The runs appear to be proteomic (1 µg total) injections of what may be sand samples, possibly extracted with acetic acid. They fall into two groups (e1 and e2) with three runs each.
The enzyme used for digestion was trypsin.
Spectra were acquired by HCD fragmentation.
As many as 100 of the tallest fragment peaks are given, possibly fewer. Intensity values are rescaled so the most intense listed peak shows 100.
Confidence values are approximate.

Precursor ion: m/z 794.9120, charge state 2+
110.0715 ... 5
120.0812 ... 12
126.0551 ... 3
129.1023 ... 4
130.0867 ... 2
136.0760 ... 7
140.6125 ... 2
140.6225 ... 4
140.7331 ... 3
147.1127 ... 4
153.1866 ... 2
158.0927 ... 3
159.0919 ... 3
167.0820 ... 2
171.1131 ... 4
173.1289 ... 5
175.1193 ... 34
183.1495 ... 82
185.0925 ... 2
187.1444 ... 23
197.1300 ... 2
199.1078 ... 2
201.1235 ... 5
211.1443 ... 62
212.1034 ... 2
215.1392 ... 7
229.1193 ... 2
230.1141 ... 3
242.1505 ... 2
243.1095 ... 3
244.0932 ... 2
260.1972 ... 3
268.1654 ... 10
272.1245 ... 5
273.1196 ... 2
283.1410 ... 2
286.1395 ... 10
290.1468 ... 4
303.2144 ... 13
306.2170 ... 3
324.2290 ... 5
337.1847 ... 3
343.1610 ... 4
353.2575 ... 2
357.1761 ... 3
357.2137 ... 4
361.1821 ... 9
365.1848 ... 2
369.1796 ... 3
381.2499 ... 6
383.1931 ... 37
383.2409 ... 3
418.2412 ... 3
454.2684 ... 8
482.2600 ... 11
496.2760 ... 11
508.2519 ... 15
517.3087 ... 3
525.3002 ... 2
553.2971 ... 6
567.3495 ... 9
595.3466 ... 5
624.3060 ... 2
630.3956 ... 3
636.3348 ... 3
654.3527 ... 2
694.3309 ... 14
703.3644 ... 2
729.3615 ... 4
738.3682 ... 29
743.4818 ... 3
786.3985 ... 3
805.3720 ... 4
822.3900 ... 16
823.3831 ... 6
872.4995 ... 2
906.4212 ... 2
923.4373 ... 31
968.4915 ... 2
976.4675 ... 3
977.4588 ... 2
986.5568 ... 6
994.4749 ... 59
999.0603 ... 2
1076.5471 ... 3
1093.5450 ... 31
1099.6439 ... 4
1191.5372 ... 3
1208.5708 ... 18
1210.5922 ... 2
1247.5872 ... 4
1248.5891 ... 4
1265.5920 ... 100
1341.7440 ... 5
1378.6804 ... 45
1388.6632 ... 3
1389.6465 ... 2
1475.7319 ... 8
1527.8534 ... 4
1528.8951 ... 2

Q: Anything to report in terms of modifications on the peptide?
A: No, none to report.

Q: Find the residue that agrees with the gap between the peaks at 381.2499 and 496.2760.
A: Taking the difference yields 115.0261, in agreement with aspartate (D), residue mass 115.0269.

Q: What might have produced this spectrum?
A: LPIGDVATQWFADR (confidence 0.99)

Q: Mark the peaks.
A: {"175.12": "y1+", "290.15": "y2+", "361.18": "y3+", "508.25": "y4+", "694.33": "y5+", "822.39": "y6+", "923.44": "y7+", "994.47": "y8+", "1093.55": "y9+", "1208.57": "y10+", "1265.59": "y11+", "1378.68": "y12+", "1475.73": "y13+", "738.37": "y13++", "211.14": "b2+", "324.23": "b3+", "381.25": "b4+", "496.28": "b5+", "595.35": "b6+", "158.09": "y1-NH3+", "273.12": "y2-NH3+", "976.47": "y8-H2O+", "1191.54": "y10-NH3+", "1247.59": "y11-H2O+", "729.36": "y13-H2O++", "306.22": "b3-H2O+", "183.15": "a2+", "353.26": "a4+", "567.35": "a6+", "786.40": "p-NH3++", "171.11": "IG internal", "212.10": "TQ-H2O internal", "230.11": "TQ internal", "268.17": "PIG internal", "272.12": "GDV internal", "286.14": "IGD internal", "343.16": "GDVA internal", "383.19": "PIGD internal", "482.26": "PIGDV internal", "553.30": "PIGDVA internal", "120.08": "Imm-F", "159.09": "Imm-W", "1248.59": "y11-H2O+ M+1"}

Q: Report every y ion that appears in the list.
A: y1, y2, y3, y4, y5, y6, y7, y8, y9, y10, y11, y12 and y13.